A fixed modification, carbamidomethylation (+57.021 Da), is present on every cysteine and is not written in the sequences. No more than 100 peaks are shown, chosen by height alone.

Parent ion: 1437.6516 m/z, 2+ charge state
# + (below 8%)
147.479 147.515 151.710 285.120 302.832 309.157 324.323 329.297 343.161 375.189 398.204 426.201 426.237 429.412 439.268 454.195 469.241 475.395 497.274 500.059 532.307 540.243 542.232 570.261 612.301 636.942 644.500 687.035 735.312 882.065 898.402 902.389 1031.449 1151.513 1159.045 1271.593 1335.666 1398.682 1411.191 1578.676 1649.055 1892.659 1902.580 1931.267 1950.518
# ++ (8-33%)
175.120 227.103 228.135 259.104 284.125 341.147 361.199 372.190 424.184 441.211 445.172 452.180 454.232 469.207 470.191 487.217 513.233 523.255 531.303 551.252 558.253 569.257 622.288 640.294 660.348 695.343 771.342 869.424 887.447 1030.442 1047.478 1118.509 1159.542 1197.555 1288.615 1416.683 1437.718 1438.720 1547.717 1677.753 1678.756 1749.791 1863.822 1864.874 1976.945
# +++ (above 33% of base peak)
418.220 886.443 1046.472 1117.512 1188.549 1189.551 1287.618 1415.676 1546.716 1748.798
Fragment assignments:
175.120,y1
227.103,int(PE)
228.135,int(NL)
259.104,b3
284.125,int(DAP)
341.147,int(PEGG)
343.161,int(NLD)
361.199,y2
372.190,b4
418.220,y3
454.232,int(PEGGL)
469.207,b5-H2O
470.191,b5-NH3
487.217,b5
531.303,y4
532.307,y4 iso1
540.243,b6-H2O
558.253,b6
569.257,int(PEGGLD)
570.261,int(PEGGLD) iso1
660.348,y5
869.424,y7-NH3
886.443,y7
887.447,y7 iso1
1046.472,y8
1047.478,y8 iso1
1117.512,y9
1118.509,y9 iso1
1188.549,y10
1189.551,y10 iso1
1287.618,y11
1288.615,y11 iso1
1415.676,y12
1416.683,y12 iso1
1546.716,y13
1547.717,y13 iso1
1677.753,y14
1678.756,y14 iso1
1748.798,y15
1749.791,y15 iso1
1863.822,y16
Candidate: SGNLDAPEGGLDAMMQVAACPEEIGWR, probability 0.99
Monoisotopic mass: 2873.2782 Da
Precursor error: +3.6 ppm
Intensity explained: 70%
Neutral mass: 2873.289 Da

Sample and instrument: The sample analysed here came from Homo sapiens. Sample conditions: clinical group: histologically normal; time: adult; material: monocytes; extract: basic reversed-phase peptide fractionation; method: basic reversed-phase fractionation, LTQ Orbitrap Elite; fraction: 12. Fragmented using HCD.